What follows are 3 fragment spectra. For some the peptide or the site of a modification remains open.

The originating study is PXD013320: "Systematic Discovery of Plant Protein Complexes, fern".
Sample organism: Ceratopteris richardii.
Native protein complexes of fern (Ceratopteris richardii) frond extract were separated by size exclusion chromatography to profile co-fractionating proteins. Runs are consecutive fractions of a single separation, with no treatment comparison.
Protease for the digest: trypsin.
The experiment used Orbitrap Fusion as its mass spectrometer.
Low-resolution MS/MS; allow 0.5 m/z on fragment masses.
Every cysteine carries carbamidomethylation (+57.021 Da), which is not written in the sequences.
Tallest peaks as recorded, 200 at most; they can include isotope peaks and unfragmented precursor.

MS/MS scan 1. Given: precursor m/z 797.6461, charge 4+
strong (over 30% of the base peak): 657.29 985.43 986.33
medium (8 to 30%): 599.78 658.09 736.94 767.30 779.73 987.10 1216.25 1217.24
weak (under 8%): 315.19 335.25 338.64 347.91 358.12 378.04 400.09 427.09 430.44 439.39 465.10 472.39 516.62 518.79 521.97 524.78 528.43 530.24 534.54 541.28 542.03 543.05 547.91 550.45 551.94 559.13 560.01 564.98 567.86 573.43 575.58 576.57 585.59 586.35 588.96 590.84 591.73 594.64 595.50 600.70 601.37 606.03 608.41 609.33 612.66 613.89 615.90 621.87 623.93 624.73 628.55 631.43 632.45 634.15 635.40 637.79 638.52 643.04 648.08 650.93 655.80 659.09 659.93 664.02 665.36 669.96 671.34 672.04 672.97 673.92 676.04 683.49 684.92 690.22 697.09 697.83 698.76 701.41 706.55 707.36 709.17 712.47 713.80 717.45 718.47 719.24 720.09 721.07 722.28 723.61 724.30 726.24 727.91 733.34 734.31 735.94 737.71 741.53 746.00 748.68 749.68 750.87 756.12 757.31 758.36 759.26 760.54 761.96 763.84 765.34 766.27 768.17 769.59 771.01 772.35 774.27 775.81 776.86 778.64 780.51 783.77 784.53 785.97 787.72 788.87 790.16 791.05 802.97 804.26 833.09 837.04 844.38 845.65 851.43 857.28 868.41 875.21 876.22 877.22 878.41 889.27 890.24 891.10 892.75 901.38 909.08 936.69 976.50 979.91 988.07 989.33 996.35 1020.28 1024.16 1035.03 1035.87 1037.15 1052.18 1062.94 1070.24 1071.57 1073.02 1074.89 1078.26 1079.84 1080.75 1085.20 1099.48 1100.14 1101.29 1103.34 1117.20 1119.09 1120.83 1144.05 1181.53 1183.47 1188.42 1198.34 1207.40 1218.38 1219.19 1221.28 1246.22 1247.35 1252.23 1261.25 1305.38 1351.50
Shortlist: no confident match
Precursor neutral mass: 3186.555 Da

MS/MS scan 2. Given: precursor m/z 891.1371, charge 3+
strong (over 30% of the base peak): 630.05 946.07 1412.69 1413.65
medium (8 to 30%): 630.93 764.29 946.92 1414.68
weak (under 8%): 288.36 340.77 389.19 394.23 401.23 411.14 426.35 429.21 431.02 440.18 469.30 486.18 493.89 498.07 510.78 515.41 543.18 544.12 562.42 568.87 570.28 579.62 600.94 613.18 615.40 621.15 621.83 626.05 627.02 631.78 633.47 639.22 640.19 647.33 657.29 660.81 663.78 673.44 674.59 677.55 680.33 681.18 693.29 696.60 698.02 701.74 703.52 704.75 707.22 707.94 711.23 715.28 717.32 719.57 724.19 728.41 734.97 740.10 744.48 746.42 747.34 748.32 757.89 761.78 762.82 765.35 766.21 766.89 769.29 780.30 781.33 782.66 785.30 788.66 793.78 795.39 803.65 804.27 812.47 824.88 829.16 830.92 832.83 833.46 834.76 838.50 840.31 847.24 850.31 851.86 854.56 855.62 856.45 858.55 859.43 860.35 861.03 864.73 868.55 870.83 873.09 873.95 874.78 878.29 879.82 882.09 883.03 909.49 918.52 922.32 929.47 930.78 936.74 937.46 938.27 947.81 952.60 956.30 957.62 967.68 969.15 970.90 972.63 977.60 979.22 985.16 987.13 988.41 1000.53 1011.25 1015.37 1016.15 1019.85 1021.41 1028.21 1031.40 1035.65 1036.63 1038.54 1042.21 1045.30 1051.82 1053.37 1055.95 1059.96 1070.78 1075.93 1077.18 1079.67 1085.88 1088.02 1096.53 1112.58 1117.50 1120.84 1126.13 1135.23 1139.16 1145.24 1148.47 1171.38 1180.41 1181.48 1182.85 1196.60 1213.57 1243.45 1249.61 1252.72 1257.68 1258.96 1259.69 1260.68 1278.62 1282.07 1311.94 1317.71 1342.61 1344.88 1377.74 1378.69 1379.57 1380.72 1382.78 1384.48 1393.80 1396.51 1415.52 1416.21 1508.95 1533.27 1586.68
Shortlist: {"FRASNFQSVTRVKPYICTMPLR": "possible"}
Precursor neutral mass: 2670.389 Da
Peak annotations:
1377.74	y(11)
858.55	y(14)-H2O++
1378.69	y(11) isotope

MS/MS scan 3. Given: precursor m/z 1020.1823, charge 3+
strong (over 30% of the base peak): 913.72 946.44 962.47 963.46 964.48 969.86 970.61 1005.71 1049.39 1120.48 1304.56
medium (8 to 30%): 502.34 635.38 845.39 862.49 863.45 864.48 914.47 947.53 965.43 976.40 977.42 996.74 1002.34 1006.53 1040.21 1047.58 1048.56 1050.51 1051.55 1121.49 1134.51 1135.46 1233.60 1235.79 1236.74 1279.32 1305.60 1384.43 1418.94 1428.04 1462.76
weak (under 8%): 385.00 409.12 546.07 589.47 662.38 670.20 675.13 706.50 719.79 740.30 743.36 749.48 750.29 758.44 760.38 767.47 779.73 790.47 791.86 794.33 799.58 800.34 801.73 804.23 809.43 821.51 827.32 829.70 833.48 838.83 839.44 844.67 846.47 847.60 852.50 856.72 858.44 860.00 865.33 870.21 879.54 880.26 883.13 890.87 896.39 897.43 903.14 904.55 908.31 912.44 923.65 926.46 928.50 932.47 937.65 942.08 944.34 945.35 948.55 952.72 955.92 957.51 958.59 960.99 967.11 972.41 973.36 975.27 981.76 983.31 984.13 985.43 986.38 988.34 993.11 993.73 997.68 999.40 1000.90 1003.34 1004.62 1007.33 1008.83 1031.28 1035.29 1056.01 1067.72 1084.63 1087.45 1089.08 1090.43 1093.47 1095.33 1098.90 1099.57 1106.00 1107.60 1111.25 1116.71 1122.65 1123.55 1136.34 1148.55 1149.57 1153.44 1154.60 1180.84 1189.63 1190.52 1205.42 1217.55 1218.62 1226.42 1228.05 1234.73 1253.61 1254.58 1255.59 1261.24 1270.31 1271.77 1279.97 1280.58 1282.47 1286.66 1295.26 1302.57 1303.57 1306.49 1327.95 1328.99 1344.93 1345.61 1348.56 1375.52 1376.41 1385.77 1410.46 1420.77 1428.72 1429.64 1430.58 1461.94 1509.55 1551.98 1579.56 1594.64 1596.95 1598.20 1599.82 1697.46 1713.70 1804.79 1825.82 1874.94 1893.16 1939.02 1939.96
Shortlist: unidentified
Precursor neutral mass: 3057.525 Da